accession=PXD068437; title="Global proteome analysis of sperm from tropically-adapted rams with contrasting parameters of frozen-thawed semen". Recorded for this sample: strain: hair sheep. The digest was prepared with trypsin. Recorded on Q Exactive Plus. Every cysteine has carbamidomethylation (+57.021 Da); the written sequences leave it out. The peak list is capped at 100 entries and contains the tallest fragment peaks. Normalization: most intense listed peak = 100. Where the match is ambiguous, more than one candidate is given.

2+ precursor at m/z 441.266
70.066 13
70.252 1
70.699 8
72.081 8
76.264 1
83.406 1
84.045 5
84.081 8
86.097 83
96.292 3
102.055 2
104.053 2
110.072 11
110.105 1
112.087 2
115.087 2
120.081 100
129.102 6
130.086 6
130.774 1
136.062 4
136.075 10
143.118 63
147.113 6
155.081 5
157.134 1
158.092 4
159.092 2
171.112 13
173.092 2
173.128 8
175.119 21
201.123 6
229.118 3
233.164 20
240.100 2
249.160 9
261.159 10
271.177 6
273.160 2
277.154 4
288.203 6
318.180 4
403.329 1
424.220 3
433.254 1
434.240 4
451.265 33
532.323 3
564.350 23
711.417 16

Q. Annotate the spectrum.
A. 86.097 [L/I immonium]; 112.087 [R-NH3 immonium]; 120.081 [F immonium]; 136.075 [Y immonium]; 143.118 [a2]; 158.092 [y1-NH3]; 171.112 [b2]; 175.119 [y1]; 233.164 [internal-LF-CO]; 249.160 [internal-LY-CO]; 261.159 [internal-LF]; 271.177 [y2-NH3]; 277.154 [internal-LY]; 288.203 [y2]; 318.180 [b3]; 424.220 [internal-FLY]; 433.254 [y3-H2O]; 434.240 [y3-NH3]; 451.265 [y3]; 564.350 [y4]; 711.417 [y5]

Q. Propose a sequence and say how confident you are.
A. GLFLYIR (prob. 98%)

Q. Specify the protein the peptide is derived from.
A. Serine protease 54 (PRSS54, A0AC11E1F6), residues 239 to 245.

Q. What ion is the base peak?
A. m/z 120.081: F immonium, the immonium ion of phenylalanine.

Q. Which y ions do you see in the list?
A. y1, y2, y3, y4 and y5.

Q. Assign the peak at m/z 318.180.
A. Ion b3 is the peak at m/z 318.180: the first 3 residues (GLF), charge 1+.